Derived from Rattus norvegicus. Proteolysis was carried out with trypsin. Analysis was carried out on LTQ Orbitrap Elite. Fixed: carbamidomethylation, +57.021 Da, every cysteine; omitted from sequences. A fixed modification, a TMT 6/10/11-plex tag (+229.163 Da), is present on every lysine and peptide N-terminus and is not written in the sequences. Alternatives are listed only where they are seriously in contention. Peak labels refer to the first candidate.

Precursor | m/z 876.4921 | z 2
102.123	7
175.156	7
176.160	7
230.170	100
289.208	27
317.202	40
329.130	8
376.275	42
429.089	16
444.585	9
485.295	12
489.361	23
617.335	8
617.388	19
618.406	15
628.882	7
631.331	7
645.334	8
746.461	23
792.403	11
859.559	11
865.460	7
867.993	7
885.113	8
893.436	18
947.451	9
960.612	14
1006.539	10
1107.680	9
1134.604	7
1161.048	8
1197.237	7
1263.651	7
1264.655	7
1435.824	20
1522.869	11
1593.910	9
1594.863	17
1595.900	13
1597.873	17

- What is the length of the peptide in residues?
  Its length is 11 residues.

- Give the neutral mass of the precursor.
  1750.970 Da [(m/z − 1.00728) × 2].

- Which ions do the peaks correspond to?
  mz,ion
376.275,y1
489.361,y2
618.406,y3
746.461,y4
859.559,y5
960.612,y6
1107.680,y7
1435.824,y10
317.202,b1
485.295,b3
645.334,b4
792.403,b5
893.436,b6
1006.539,b7
1134.604,b8
1263.651,b9
289.208,a1
617.335,a4
867.993,precursor-NH3++
329.130,internal PAC
1264.655,b9 M+1

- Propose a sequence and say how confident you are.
  * SPACFTLQELK (confidence 0.99)

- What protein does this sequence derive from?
  Ran GTPase-activating protein 1 (Rangap1, A0A0G2K5R3), residues 186 to 196; it is shared, with other genes numbering 1.